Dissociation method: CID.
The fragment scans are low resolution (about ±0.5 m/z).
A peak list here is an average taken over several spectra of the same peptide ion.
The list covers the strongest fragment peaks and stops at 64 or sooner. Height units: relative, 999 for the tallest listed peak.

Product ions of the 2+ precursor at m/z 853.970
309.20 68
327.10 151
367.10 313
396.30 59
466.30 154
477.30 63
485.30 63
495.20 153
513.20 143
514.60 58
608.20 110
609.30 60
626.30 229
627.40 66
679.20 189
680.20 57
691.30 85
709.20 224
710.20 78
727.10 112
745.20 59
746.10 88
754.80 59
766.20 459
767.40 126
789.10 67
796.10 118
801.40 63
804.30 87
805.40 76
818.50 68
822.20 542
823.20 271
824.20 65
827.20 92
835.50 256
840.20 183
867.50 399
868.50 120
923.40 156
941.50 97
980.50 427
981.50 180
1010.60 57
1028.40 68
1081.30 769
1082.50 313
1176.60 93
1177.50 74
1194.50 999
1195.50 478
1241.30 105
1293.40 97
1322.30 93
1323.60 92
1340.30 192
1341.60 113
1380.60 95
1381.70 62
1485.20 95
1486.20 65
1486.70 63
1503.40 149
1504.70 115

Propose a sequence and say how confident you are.
PTQSVLTITSNVVYGK
ID confidence: very high

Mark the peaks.
* 309.20 = b3-H2O
* 327.10 = b3
* 367.10 = y3
* 396.30 = b4-H2O
* 466.30 = y4
* 485.30 = a5
* 495.20 = b5-H2O
* 513.20 = b5
* 608.20 = b6-H2O
* 626.30 = b6
* 627.40 = b6 iso1
* 679.20 = y6
* 680.20 = y6 iso1
* 709.20 = b7-H2O
* 727.10 = b7
* 754.80 = y14^2+
* 766.20 = y7
* 822.20 = b8-H2O
* 823.20 = b8-H2O iso1
* 840.20 = b8
* 867.50 = y8
* 868.50 = y8 iso1
* 923.40 = b9-H2O
* 941.50 = b9
* 980.50 = y9
* 981.50 = y9 iso1
* 1010.60 = b10-H2O
* 1028.40 = b10
* 1081.30 = y10
* 1082.50 = y10 iso1
* 1176.60 = y11-H2O
* 1194.50 = y11
* 1195.50 = y11 iso1
* 1241.30 = b12
* 1293.40 = y12
* 1323.60 = b13-NH3
* 1380.60 = y13
* 1381.70 = y13 iso1
* 1486.70 = b14-NH3

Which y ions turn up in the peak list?
y3, y4, y6, y7, y8, y9, y10, y11, y12, y13 and y14.